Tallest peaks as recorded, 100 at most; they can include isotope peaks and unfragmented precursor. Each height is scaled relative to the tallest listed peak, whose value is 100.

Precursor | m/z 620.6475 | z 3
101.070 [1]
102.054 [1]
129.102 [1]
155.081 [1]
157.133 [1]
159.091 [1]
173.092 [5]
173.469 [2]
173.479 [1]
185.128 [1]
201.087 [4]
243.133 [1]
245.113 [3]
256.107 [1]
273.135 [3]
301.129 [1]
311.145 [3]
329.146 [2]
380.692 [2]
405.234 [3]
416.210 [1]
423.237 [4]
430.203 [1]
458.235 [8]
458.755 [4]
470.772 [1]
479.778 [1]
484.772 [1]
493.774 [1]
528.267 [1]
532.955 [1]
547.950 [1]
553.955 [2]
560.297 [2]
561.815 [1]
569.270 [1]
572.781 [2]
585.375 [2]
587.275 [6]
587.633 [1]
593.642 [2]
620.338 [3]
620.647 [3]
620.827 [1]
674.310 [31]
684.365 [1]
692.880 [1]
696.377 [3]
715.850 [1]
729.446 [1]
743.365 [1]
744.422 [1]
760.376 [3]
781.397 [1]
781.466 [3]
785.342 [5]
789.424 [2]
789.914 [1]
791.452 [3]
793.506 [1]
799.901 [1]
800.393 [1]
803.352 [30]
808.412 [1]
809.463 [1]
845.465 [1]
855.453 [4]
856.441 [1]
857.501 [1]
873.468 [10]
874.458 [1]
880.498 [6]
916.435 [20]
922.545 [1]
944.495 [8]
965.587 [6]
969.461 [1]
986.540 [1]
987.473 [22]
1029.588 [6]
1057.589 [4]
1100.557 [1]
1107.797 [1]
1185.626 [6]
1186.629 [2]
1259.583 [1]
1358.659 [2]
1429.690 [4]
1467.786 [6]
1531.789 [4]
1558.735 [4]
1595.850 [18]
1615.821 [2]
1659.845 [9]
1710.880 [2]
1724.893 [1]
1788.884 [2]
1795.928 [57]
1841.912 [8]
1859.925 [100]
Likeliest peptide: AEQM(ox)RKIALESEGRPE
Posterior probability: 99%
Modifications: oxidation on M4
Chemical formula: C76H130N24O28S
Monoisotopic mass: 1858.9207 Da
Precursor mass error: -0.0 ppm
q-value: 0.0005
Taxon: Homo sapiens
Order not shown by the fragments: R5-K6, G13-R14, P15-E16
Matched peaks: [(245.113, "y2"), (458.235, "y4"), (587.275, "y5"), (674.310, "y6"), (803.352, "y7"), (916.435, "y8"), (987.473, "y9"), (1100.557, "y10"), (692.880, "y12^2+"), (1531.789, "y13"), (1659.845, "y14"), (553.955, "y14^3+"), (1788.884, "y15"), (201.087, "b2"), (329.146, "b3"), (760.376, "b6"), (380.692, "b6^2+"), (873.468, "b7"), (944.495, "b8"), (1057.589, "b9"), (1615.821, "b14"), (808.412, "b14^2+"), (569.270, "y5-18"), (785.342, "y7-18"), (969.461, "y9-18"), (684.365, "y12-17^2+"), (1467.786, "y13-64"), (1595.850, "y14-64"), (1724.893, "y15-64"), (696.377, "b6-64"), (809.463, "b7-64"), (855.453, "b7-18"), (856.441, "b7-17"), (880.498, "b8-64"), (799.901, "b14-17^2+"), (173.092, "a2"), (845.465, "a7"), (1029.588, "a9"), (620.647, "parent^3+"), (1859.925, "parent"), (430.203, "int SEGR"), (560.297, "int QM(ox)RK"), (101.070, "immonium Q"), (102.054, "immonium E")]
Further peaks fit a co-eluting peptide: NWEAVDGSQTETEKKH, 3+, precursor 620.29. Ions: b2 301.129, y11 1259.583, y12 1358.659, y13 1429.690, y14 1558.735

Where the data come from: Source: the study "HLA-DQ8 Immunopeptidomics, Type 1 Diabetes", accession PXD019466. Material from Homo sapiens was analysed. Recorded for this sample: material: B lymphoblastoid cells (EBV-transformed), HLA-DQ8 immunopurified peptides; extract: anti-HLA-DQ immunoaffinity, acid elution. The peptides were measured without protease digestion. Instrument: Orbitrap Fusion.